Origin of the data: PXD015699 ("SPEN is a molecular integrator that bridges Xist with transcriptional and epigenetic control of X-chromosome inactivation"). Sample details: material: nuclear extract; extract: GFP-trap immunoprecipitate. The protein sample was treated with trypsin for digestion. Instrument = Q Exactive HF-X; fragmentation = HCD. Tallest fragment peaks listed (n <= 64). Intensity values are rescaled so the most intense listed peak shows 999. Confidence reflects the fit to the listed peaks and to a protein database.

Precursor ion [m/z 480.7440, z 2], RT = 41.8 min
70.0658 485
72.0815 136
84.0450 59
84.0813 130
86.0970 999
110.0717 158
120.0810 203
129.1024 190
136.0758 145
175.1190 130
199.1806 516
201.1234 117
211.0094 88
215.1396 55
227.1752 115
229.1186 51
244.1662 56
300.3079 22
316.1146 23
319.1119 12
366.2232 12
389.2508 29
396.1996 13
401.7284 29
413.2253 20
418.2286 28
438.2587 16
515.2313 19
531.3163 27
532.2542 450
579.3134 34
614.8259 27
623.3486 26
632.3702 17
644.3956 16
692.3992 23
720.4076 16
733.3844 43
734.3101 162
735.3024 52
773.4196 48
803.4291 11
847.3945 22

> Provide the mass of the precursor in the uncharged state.
From (m/z − 1.00728) × 2 we get 959.473 Da.

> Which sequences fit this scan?
LISDPMER
Confidence in the match: very likely

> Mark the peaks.
* 86.0970 = imm(L/I)
* 199.1806 = a2
* 70.0658 = imm(P)
* 532.2542 = y4
* 734.3101 = y6
* 175.1190 = y1
* 201.1234 = int. IS
* 227.1752 = b2
* 84.0450 = imm(E-18)
* 847.3945 = y7
* 515.2313 = y4-17

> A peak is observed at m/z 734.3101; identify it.
Peak at m/z 734.3101, assigned y6: the last 6 residues (SDPMER), charge 1+.